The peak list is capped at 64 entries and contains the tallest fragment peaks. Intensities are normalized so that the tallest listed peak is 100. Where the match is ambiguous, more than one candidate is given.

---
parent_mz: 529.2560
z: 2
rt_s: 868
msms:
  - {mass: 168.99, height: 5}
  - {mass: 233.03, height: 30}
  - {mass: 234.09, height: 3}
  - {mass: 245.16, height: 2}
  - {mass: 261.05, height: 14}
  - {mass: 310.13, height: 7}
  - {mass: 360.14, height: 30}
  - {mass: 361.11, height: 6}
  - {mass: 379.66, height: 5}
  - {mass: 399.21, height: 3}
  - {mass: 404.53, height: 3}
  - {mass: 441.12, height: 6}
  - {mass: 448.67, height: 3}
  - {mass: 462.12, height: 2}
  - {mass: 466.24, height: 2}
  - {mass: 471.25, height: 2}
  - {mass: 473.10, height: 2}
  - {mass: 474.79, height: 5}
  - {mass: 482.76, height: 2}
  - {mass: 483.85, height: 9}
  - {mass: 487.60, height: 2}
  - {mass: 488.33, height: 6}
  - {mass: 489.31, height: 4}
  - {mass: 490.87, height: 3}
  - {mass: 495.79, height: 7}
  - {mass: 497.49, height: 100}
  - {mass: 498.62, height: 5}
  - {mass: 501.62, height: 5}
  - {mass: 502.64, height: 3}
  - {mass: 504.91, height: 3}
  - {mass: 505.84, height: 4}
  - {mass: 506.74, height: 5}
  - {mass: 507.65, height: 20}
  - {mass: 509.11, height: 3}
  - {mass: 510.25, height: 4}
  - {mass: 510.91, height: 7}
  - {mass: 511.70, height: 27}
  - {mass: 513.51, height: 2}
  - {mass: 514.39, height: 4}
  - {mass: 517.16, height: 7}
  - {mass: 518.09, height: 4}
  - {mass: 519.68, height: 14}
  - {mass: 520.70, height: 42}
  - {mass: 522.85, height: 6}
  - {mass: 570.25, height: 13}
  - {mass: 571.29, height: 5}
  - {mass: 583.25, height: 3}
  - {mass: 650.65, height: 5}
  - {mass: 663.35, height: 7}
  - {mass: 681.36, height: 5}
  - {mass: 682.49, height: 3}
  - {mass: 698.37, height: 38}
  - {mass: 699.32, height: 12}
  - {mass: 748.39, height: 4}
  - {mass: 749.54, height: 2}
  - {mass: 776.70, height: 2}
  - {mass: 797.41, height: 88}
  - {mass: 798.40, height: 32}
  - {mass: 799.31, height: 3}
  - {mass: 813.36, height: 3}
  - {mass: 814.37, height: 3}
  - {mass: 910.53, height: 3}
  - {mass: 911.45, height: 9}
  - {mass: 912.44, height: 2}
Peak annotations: y2 310.13; y3 441.12; y4 570.25; y5 698.37; y6 797.41; y7 910.53; b2 261.05; b3 360.14; b4 488.33; b6 748.39; b7 911.45; y5-NH3 681.36; b4-NH3 471.25; a2 233.03; prec-H2O^2+ 520.70; b3 isotope 361.11; y4 isotope 571.29; y5-NH3 isotope 682.49; y5 isotope 699.32; b6 isotope 749.54; y6 isotope 798.40; b7 isotope 912.44
Possible identities:
1. M[Oxidation]IVQEMYK (prob. 99%)
Calculated mass: 1056.4984 Da
Share of listed intensity explained: 54%
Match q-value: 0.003
From protein: NCK-interacting protein with SH3 domain (Nckipsd, Q9ESJ4)
Position in protein: 697-704

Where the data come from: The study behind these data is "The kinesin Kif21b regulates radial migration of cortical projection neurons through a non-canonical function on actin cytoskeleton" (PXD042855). Material from Mus musculus was analysed. The sample: material: brain cortex; time: embryonic day 18. The protease here was trypsin. Peptides were fragmented with CID and the spectra were recorded on Orbitrap Exploris 480. Fragment tolerance: 0.5 m/z.